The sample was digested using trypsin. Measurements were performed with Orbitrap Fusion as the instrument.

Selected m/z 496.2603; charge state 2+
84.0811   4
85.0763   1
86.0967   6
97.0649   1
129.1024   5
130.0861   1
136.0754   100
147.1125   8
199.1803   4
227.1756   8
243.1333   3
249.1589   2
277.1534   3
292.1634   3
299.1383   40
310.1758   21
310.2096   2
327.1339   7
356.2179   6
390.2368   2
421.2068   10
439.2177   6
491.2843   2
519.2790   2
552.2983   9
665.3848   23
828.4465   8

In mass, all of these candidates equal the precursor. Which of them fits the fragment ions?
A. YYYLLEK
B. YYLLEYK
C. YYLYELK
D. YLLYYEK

B
Matched b and y ions by option: 4 for A, 7 for B, 5 for C and 5 for D.

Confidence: secure
Fragment assignments:
* 84.08 = imm K-NH3
* 86.10 = imm L/I
* 129.10 = y1-H2O
* 130.09 = y1-NH3
* 136.08 = imm Y
* 147.11 = y1
* 199.18 = internal-LL-CO
* 227.18 = internal-LL
* 243.13 = internal-LE
* 249.16 = internal-YL-CO
* 277.15 = internal-YL
* 292.16 = y2-H2O
* 299.14 = a2
* 310.18 = y2
* 327.13 = b2
* 356.22 = internal-LLE
* 390.24 = internal-YLL
* 421.21 = y3-H2O
* 439.22 = y3
* 519.28 = internal-YLLE
* 552.30 = y4
* 665.38 = y5
* 828.45 = y6